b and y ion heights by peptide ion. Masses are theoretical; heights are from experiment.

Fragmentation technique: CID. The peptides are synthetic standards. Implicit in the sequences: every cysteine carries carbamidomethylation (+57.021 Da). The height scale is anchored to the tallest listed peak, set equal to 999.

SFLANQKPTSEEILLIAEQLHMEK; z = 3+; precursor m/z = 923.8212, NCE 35
mz 272.631, intensity 24, label y4^2
mz 276.155, intensity 47, label y2
mz 329.173, intensity 12, label y5^2
mz 348.192, intensity 82, label b3
mz 393.202, intensity 12, label y6^2
mz 395.216, intensity 12, label b7^2
mz 407.196, intensity 141, label y3
mz 419.229, intensity 35, label b4
mz 443.743, intensity 35, label b8^2
mz 457.724, intensity 47, label y7^2
mz 493.242, intensity 24, label y8^2
mz 494.267, intensity 24, label b9^2
mz 533.272, intensity 71, label b5
mz 537.783, intensity 35, label b10^2
mz 544.255, intensity 482, label y4
mz 549.784, intensity 24, label y9^2
mz 602.304, intensity 47, label b11^2
mz 606.326, intensity 118, label y10^2
mz 657.339, intensity 329, label y5
mz 661.330, intensity 188, label b6
mz 662.868, intensity 118, label y11^2
mz 666.825, intensity 212, label b12^2
mz 719.410, intensity 35, label y12^2
mz 723.367, intensity 247, label b13^2
mz 779.909, intensity 376, label b14^2
mz 783.932, intensity 71, label y13^2
mz 785.397, intensity 259, label y6
mz 789.425, intensity 270, label b7
mz 836.451, intensity 364, label b15^2
mz 848.453, intensity 94, label y14^2
mz 886.478, intensity 247, label b8
mz 891.969, intensity 282, label y15^2
mz 892.993, intensity 118, label b16^2
mz 914.440, intensity 881, label y7
mz 928.512, intensity 35, label b17^2
mz 942.493, intensity 153, label y16^2
mz 985.477, intensity 999, label y8
mz 987.526, intensity 176, label b9
mz 991.019, intensity 623, label y17^2
mz 993.033, intensity 71, label b18^2
mz 1055.067, intensity 200, label y18^2
mz 1057.062, intensity 165, label b19^2
mz 1074.558, intensity 59, label b10
mz 1098.561, intensity 811, label y9
mz 1113.604, intensity 317, label b20^2
mz 1119.096, intensity 47, label y19^2
mz 1176.117, intensity 200, label y20^2
mz 1182.134, intensity 235, label b21^2
mz 1203.600, intensity 129, label b11
mz 1211.645, intensity 494, label y10
mz 1247.654, intensity 306, label b22^2
mz 1268.178, intensity 35, label y22^2
mz 1312.175, intensity 141, label b23^2
mz 1324.729, intensity 141, label y11
mz 1332.643, intensity 141, label b12
mz 1341.712, intensity 47, label y23^2
mz 1437.813, intensity 59, label y12
mz 1445.727, intensity 118, label b13
mz 1558.811, intensity 59, label b14
mz 1566.856, intensity 35, label y13
mz 1671.895, intensity 35, label b15
mz 1695.899, intensity 12, label y14
mz 1784.979, intensity 24, label b16

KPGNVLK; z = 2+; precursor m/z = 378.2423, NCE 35
mz 147.113, intensity 120, label y1
mz 199.113, intensity 30, label b4^2
mz 226.155, intensity 60, label b2
mz 248.648, intensity 10, label b5^2
mz 260.197, intensity 30, label y2
mz 265.668, intensity 10, label y5^2
mz 283.176, intensity 10, label b3
mz 314.195, intensity 110, label y6^2
mz 359.265, intensity 40, label y3
mz 397.219, intensity 30, label b4
mz 473.308, intensity 10, label y4
mz 496.288, intensity 70, label b5
mz 530.330, intensity 100, label y5
mz 609.372, intensity 310, label b6
mz 627.382, intensity 999, label y6

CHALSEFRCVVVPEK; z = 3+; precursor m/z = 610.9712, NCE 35
mz 298.097, intensity 182, label b2
mz 369.134, intensity 91, label b3
mz 373.208, intensity 250, label y3
mz 472.277, intensity 45, label y4
mz 482.218, intensity 68, label b4
mz 493.776, intensity 45, label y8^2
mz 567.310, intensity 659, label y9^2
mz 569.250, intensity 91, label b5
mz 571.345, intensity 45, label y5
mz 581.250, intensity 91, label b9^2
mz 630.784, intensity 159, label b10^2
mz 631.832, intensity 45, label y10^2
mz 670.413, intensity 159, label y6
mz 675.348, intensity 272, label y11^2
mz 680.318, intensity 409, label b11^2
mz 698.293, intensity 114, label b6
mz 729.853, intensity 340, label b12^2
mz 731.890, intensity 363, label y12^2
mz 767.408, intensity 999, label y13^2
mz 842.900, intensity 91, label b14^2
mz 1161.493, intensity 68, label b9

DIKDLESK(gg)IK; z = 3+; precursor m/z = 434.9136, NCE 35
mz 147.113, intensity 90, label y1
mz 179.110, intensity 40, label b3^2
mz 229.118, intensity 290, label b2
mz 251.671, intensity 30, label y3^2
mz 260.197, intensity 380, label y2
mz 293.166, intensity 20, label b5^2
mz 295.187, intensity 350, label y4^2
mz 357.213, intensity 370, label b3
mz 359.708, intensity 40, label y5^2
mz 401.203, intensity 70, label b7^2
mz 416.250, intensity 999, label y6^2
mz 472.240, intensity 250, label b4
mz 473.764, intensity 60, label y7^2
mz 502.335, intensity 210, label y3
mz 522.272, intensity 100, label b8^2
mz 537.811, intensity 799, label y8^2
mz 578.814, intensity 100, label b9^2
mz 585.324, intensity 450, label b5
mz 589.367, intensity 939, label y4
mz 594.353, intensity 679, label y9^2
mz 714.367, intensity 240, label b6
mz 718.409, intensity 40, label y5
mz 801.399, intensity 30, label b7

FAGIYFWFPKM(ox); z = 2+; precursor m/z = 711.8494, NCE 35
mz 219.113, intensity 50, label b2
mz 276.134, intensity 140, label b3
mz 294.148, intensity 70, label y2
mz 362.678, intensity 80, label y5^2
mz 389.218, intensity 180, label b4
mz 391.201, intensity 699, label y3
mz 517.744, intensity 10, label y7^2
mz 538.269, intensity 539, label y4
mz 552.282, intensity 170, label b5
mz 574.286, intensity 10, label y8^2
mz 602.797, intensity 90, label y9^2
mz 638.315, intensity 100, label y10^2
mz 699.350, intensity 190, label b6
mz 724.349, intensity 290, label y5
mz 871.417, intensity 490, label y6
mz 885.429, intensity 330, label b7
mz 1032.498, intensity 539, label b8
mz 1034.480, intensity 999, label y7
mz 1129.551, intensity 40, label b9
mz 1147.564, intensity 40, label y8
mz 1204.586, intensity 170, label y9
mz 1257.646, intensity 110, label b10

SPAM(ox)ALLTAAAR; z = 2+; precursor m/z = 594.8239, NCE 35
mz 175.119, intensity 58, label y1
mz 185.092, intensity 72, label b2
mz 246.156, intensity 116, label y2
mz 256.129, intensity 130, label b3
mz 301.685, intensity 29, label y6^2
mz 317.193, intensity 217, label y3
mz 358.227, intensity 43, label y7^2
mz 388.230, intensity 348, label y4
mz 393.745, intensity 29, label y8^2
mz 403.165, intensity 290, label b4
mz 467.263, intensity 116, label y9^2
mz 474.202, intensity 304, label b5
mz 489.278, intensity 999, label y5
mz 502.781, intensity 217, label y10^2
mz 551.308, intensity 666, label y11^2
mz 587.286, intensity 217, label b6
mz 602.362, intensity 956, label y6
mz 700.370, intensity 304, label b7
mz 715.446, intensity 753, label y7
mz 786.483, intensity 883, label y8
mz 801.417, intensity 87, label b8
mz 872.455, intensity 72, label b9
mz 933.519, intensity 362, label y9
mz 943.492, intensity 58, label b10
mz 1004.556, intensity 232, label y10
mz 1014.529, intensity 58, label b11

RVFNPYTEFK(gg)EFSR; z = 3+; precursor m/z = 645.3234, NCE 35
mz 256.177, intensity 30, label b2
mz 259.148, intensity 10, label b4^2
mz 262.151, intensity 130, label y2
mz 307.674, intensity 100, label b5^2
mz 389.206, intensity 40, label b6^2
mz 390.704, intensity 130, label y5^2
mz 403.245, intensity 80, label b3
mz 409.219, intensity 260, label y3
mz 439.730, intensity 180, label b7^2
mz 464.238, intensity 240, label y6^2
mz 504.251, intensity 30, label b8^2
mz 517.288, intensity 999, label b4
mz 528.759, intensity 60, label y7^2
mz 538.262, intensity 539, label y4
mz 577.785, intensity 40, label b9^2
mz 579.283, intensity 100, label y8^2
mz 614.341, intensity 50, label b5
mz 698.854, intensity 60, label b10^2
mz 709.341, intensity 120, label y10^2
mz 763.375, intensity 30, label b11^2
mz 766.362, intensity 20, label y11^2
mz 777.404, intensity 310, label b6
mz 780.400, intensity 400, label y5
mz 836.910, intensity 40, label b12^2
mz 839.897, intensity 20, label y12^2
mz 878.452, intensity 180, label b7
mz 880.426, intensity 150, label b13^2
mz 889.431, intensity 10, label y13^2
mz 927.468, intensity 300, label y6
mz 1007.495, intensity 300, label b8
mz 1056.511, intensity 180, label y7
mz 1154.563, intensity 100, label b9
mz 1157.559, intensity 250, label y8